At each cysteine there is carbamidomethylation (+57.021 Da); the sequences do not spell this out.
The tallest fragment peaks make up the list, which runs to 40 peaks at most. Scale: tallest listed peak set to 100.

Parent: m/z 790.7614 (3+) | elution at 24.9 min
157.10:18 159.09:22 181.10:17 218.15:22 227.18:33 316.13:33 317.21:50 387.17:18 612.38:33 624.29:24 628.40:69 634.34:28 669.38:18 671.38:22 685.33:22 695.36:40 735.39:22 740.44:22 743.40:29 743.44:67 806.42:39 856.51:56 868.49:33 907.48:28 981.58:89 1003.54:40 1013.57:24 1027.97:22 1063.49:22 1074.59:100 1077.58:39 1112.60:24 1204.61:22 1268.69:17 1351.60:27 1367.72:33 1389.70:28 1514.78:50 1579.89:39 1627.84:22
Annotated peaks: {"1074.59": "y10", "981.58": "b11", "628.40": "y6", "743.44": "y7", "856.51": "y8", "1514.78": "b15", "695.36": "y12(2+)", "1003.54": "y9", "227.18": "b2", "612.38": "b6", "868.49": "b10", "1367.72": "b14", "1389.70": "y12", "159.09": "Imm-W", "218.15": "y2", "740.44": "b8", "1627.84": "b16", "387.17": "WEA internal", "669.38": "b7"}
Top hit: LLVTNAGAGAIWEAM[Oxidation]LDPTLVAK, 0.99
Molecular formula: C107H176N26O32S
Bond coverage: 12 of 22
Neutral mass: 2369.262 Da
Residues whose order the peaks leave open: V3-A6, G9-A10, W12-E13, P18-V21, A22-K23

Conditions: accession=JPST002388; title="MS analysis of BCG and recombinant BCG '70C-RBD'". Experimental condition: organism: Mycobacterium bovis BCG; medium: Sauton medium; extract: SDS-PAGE gel band, in-gel trypsin digest. The proteins had been digested by trypsin. MS used: TripleTOF 5600.